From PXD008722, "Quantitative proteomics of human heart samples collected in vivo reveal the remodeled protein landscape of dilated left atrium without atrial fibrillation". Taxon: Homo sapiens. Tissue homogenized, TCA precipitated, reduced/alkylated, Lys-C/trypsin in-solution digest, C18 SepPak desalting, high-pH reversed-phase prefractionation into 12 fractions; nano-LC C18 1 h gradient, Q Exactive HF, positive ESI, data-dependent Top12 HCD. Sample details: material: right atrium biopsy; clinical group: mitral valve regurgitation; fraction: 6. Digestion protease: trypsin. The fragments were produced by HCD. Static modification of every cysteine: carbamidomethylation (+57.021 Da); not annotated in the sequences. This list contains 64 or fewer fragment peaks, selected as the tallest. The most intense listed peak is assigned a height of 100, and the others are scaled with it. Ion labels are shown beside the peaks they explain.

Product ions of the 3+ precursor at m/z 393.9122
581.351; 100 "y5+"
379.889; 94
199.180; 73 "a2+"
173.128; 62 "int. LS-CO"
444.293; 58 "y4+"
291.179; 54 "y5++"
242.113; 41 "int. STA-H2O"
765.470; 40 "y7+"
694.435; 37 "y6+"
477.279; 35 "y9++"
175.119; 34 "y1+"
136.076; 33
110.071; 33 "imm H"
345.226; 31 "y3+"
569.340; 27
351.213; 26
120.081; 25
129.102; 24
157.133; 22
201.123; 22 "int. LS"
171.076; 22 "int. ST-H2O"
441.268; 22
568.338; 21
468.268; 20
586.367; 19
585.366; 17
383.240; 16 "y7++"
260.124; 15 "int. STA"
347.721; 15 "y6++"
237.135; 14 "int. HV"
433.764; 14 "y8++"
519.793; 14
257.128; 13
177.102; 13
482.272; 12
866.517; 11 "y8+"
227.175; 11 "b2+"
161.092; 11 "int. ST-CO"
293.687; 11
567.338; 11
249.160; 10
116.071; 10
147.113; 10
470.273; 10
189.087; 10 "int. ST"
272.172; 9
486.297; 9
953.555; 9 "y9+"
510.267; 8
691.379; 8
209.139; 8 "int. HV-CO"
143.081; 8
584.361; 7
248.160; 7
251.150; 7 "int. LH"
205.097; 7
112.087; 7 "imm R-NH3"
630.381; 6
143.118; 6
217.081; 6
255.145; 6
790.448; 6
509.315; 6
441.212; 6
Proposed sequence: LLSTALHVAVR
Match confidence: 0.99
PTMs: none
Molecular formula: C53H94N16O14
Calculated mass: 1178.7135 Da
Mass error: +1.0 ppm
Share of listed intensity explained: 58%
Backbone bonds with an ion: 8 of 10
Order not fixed by the main ion series: A9-V10